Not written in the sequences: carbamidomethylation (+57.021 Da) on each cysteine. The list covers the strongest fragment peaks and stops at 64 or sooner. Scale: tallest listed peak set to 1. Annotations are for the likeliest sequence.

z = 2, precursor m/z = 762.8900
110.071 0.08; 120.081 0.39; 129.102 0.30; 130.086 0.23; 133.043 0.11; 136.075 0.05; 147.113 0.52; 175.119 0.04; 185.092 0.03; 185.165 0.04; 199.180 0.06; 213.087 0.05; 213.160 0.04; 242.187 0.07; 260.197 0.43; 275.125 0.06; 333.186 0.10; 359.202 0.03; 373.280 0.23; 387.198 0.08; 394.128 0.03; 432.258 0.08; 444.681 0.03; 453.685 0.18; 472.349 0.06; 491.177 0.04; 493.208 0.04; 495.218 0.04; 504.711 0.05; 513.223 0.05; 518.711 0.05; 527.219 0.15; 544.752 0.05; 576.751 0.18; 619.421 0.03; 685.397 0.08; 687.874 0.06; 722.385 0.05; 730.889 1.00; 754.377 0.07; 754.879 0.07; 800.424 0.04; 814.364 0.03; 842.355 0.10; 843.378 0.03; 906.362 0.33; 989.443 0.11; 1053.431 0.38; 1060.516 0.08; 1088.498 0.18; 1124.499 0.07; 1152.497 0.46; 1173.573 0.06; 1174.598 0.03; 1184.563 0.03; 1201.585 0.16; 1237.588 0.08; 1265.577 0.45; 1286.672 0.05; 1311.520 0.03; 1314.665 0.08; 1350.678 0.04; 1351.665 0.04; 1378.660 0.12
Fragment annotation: 120.08 immonium F; 129.10 y1-18; 130.09 y1-17; 147.11 y1; 185.17 int VL-28; 213.16 int VL; 242.19 y2-18; 260.20 y2; 359.20 a3; 373.28 y3; 387.20 b3; 444.68 b7-18^2; 453.69 b7^2; 472.35 y4; 518.71 b8-17^2; 527.22 b8^2; 576.75 b9^2; 619.42 y5; 730.89 parent-64^2; 754.38 parent-17^2; 754.88 parent-17^2 M+1; 906.36 b7; 1053.43 b8; 1088.50 b9-64; 1124.50 a9; 1152.50 b9; 1201.59 b10-64; 1237.59 a10; 1265.58 b10; 1314.67 b11-64; 1350.68 a11; 1378.66 b11
Proposed peptide: RTEM(ox)ENEFVLIK (prob. 99%)
Calculated monoisotopic mass: 1523.7654 Da
Error: +0.0 ppm
Explained intensity: 79%
Backbone bonds with an ion: 6 of 11
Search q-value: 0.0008
Source protein: Keratin, type II cytoskeletal 8 (KRT8, P05787)
Protein's organism: Homo sapiens
Observed mass: 1523.765 Da
Stretches of unproven order: R1-E3, M4-E7

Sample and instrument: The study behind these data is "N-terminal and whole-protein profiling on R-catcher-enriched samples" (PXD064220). The biological material was derived from Homo sapiens. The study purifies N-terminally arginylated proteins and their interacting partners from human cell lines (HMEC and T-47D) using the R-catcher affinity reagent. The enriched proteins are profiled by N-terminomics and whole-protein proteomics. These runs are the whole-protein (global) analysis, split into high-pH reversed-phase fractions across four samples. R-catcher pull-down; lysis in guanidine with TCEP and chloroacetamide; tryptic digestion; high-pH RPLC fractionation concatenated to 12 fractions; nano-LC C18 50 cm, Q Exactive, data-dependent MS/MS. Experimental condition: material: cell line lysate, R-catcher-enriched proteins; treatment: R-catcher pull-down (N-terminal arginylation binder); extract: whole-protein tryptic digest, high-pH RPLC fractionated; fraction: high-pH fraction 01. The digest was prepared with trypsin. Mass spectrometer: Q Exactive. Fragmentation method: HCD.